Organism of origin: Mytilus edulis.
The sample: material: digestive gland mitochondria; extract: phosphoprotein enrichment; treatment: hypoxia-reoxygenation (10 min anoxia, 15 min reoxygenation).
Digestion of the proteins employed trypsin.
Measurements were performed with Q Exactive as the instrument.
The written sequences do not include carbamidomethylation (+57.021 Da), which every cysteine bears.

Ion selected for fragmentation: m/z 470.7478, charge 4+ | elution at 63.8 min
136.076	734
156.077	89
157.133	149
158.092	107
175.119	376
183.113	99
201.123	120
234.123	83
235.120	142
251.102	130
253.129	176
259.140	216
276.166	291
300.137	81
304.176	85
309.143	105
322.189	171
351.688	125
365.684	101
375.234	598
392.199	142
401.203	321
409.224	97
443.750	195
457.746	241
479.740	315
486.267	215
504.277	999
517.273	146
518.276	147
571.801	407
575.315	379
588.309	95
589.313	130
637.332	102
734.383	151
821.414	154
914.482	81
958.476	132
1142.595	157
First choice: AIHSPHTGIIDYAEVTR
Probability correct: 0.98
Mods: none; Formula: C83H130N24O26; Calculated mass: 1878.9588 Da; Error: +1.7 ppm; Backbone bonds with an ion: 9 of 16; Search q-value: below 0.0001; Observed mass: 1878.962 Da
Assigned peaks: 175.12 y1; 276.17 y2; 375.23 y3; 504.28 y4; 575.32 y5; 322.19 b3; 401.20 b8(2+); 914.48 b9; 457.75 b9(2+); 1142.60 b11; 571.80 b11(2+); 158.09 y1-NH3; 259.14 y2-NH3; 486.27 y4-H2O; 304.18 b3-H2O; 392.20 b8-H2O(2+); 157.13 a2; 183.11 internal VT-H2O; 201.12 internal VT; 235.12 internal PH; 136.08 imm. Y